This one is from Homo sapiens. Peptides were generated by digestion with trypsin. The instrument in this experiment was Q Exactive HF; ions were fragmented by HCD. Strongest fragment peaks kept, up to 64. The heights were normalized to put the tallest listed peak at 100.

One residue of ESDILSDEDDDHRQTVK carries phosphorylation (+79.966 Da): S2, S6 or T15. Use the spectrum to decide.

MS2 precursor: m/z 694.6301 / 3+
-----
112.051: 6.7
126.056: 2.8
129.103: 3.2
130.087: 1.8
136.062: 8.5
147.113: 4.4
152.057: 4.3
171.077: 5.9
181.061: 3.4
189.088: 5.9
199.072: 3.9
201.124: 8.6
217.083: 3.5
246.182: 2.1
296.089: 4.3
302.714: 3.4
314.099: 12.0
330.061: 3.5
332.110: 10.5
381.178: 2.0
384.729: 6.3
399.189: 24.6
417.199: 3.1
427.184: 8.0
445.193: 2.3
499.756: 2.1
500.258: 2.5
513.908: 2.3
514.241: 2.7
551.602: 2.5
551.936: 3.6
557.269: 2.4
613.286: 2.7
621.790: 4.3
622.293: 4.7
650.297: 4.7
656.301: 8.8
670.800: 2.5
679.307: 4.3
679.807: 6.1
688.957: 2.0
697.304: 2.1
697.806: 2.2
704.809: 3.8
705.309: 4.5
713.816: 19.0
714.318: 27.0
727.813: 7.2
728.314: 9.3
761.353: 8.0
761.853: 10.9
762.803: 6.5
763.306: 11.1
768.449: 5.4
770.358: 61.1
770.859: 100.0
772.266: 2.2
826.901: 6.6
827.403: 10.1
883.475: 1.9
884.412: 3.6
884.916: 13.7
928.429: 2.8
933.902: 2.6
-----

The answer is S6, corresponding to ESDILS(+79.97)DEDDDHRQTVK. Ion(s) b2 at 217.083, b3 at 332.110 and y12^2 at 762.803: match for S6, no match for S2. There is a fit between y6^2 at 384.729, y10^2 at 621.790 and y6 at 768.449 and S6, and none between y6^2 at 384.729, y10^2 at 621.790 and y6 at 768.449 and T15.

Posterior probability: 99%
Labelled peaks:
129.103  y1-H2O
130.087  y1-NH3
147.113  y1
189.088  a2
199.072  b2-H2O
217.083  b2
246.182  y2
314.099  b3-H2O
332.110  b3
384.729  y6^2
417.199  a4
427.184  b4-H2O
445.193  b4
499.756  y8^2
500.258  y8^2 iso1
557.269  y9^2
621.790  y10^2
622.293  y10^2 iso1
679.307  y11^2
679.807  y11^2 iso1
688.957  prec-NH3^3
713.816  y12-H3PO4^2
714.318  y12-H3PO4^2 iso1
762.803  y12^2
763.306  y12^2 iso1
768.449  y6
770.358  y13-H3PO4^2
770.859  y13-H3PO4^2 iso1
826.901  y14-H3PO4^2
827.403  y14-H3PO4^2 iso1
883.475  y7
884.412  y15-H3PO4^2